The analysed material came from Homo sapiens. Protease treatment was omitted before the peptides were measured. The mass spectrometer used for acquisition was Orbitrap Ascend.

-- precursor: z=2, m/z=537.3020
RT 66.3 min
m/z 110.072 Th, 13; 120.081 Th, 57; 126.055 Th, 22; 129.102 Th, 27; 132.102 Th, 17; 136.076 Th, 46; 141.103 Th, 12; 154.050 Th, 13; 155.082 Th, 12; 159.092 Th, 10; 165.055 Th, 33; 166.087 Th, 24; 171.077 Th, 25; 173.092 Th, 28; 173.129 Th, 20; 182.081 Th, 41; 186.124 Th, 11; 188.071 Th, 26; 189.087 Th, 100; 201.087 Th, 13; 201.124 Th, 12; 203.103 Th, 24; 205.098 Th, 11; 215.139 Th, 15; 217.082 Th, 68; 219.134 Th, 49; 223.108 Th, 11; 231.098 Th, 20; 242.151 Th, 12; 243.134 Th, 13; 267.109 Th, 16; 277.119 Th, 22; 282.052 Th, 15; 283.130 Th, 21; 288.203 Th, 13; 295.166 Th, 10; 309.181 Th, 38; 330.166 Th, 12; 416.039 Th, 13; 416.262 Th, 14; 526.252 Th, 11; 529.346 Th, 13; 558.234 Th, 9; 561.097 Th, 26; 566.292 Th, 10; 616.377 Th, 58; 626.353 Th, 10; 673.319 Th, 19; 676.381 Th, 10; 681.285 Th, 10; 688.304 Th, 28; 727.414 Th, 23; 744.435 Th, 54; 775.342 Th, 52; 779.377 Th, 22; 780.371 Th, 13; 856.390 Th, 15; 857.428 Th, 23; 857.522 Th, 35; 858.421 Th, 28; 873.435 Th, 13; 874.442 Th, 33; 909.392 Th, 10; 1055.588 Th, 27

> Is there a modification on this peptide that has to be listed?
No modifications to list.

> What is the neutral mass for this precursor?
Applying (m/z − 1.00728) × 2 yields 1072.589 Da.

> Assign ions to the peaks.
132.102 -> y1; 189.087 -> a2; 217.082 -> b2; 288.203 -> y2; 330.166 -> b3; 416.262 -> y3; 529.346 -> y4; 616.377 -> y5; 727.414 -> y6-NH3; 744.435 -> y6; 857.522 -> y7

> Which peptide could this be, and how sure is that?
SELQSIQRL [0.99]

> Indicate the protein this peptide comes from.
T-box transcription factor TBX3 (TBX3, O15119), residues 719 to 727.